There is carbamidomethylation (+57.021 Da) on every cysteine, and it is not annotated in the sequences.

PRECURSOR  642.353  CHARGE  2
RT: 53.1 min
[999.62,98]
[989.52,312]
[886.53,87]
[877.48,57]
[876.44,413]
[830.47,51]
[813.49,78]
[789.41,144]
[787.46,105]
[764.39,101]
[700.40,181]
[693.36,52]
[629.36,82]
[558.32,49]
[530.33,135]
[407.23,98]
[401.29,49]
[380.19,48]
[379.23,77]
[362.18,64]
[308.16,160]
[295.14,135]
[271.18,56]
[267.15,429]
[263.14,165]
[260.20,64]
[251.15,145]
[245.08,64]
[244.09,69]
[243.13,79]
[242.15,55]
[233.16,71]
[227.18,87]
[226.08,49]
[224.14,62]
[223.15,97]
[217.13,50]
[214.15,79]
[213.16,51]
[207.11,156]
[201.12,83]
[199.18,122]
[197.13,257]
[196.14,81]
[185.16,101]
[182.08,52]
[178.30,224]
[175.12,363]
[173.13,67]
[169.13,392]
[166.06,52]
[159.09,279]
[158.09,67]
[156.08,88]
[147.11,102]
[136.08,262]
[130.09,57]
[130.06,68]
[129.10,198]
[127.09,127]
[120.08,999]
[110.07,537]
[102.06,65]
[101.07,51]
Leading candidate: [Gln->pyro-Glu]-QVPVIAANTM[Oxidation]LK (90%)
Backbone bonds with an ion: 7 of 11 | Protein's organism: Scylla paramamosain | Neutral mass: 1282.691 Da | Order not fixed by the main ion series: Q1-P3, A7-T9
What each peak is: 101.07 immonium Q, 129.10 y1-H2O, 130.09 y1-NH3, 147.11 y1, 260.20 y2, 308.16 b3, 379.23 a4, 407.23 b4, 558.32 y5-CH4SO, 629.36 y6-CH4SO, 693.36 y6, 700.40 y7-CH4SO, 764.39 y7, 877.48 b9

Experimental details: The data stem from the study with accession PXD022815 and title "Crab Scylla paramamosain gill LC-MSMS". Sampled organism(s): Scylla paramamosain. Protein cleavage by trypsin. Precursors were fragmented using HCD; instrument: Orbitrap Fusion Lumos.